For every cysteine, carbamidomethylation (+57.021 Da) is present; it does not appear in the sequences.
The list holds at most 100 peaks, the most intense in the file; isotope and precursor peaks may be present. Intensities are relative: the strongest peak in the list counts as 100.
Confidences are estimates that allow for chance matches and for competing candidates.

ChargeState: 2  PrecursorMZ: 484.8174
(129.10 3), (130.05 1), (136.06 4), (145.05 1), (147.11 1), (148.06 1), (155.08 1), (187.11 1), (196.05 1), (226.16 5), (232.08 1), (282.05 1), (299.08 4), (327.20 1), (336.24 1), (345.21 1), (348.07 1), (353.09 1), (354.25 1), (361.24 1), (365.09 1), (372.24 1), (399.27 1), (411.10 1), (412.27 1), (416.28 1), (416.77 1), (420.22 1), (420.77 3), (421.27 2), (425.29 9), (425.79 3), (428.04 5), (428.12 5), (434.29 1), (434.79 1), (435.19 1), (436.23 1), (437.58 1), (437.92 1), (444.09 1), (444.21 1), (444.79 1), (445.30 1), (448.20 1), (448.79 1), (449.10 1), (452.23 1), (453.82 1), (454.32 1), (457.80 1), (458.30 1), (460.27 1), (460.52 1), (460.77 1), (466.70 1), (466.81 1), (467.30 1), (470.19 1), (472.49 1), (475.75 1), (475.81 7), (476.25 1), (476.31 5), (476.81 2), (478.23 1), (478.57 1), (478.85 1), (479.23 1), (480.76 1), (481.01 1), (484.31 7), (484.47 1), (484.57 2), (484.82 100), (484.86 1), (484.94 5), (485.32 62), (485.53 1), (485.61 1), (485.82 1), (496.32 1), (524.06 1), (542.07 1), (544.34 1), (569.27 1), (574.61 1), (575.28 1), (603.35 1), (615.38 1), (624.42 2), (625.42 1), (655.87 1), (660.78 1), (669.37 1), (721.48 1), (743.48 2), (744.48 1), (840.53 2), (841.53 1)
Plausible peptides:
- KPKAAKPKT, 0.99
Chemical formula: C44H81N13O11
Bonds covered: 7 of 8
From protein: Histone H1.4 (H1-4, P10412)
Protein's organism: Homo sapiens
Identified fragments: 484.82: precursor^2, 485.32: precursor^2 iso1, 425.29: b4, 475.81: precursor-H2O^2, 476.31: precursor-H2O^2 iso1, 226.16: b2, 420.77: y8^2, 743.48: y7, 840.53: y8, 421.27: y8^2 iso1, 476.81: precursor-H2O^2 iso2, 624.42: b6, 615.38: y6, 345.21: y3, 841.53: y8 iso1, 744.48: y7 iso1, 485.82: precursor^2 iso2, 496.32: b5, 361.24: b7^2, 354.25: b3, 372.24: y7^2, 416.77: b8-NH3^2, 721.48: b7, 327.20: y3-H2O, 544.34: y5, 416.28: b8-H2O^2, 399.27: int. KAAK, 625.42: b6 iso1, 336.24: b3-H2O

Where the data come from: Material from Homo sapiens was analysed. Prep note: protease digestion skipped. The fragmentation method was HCD.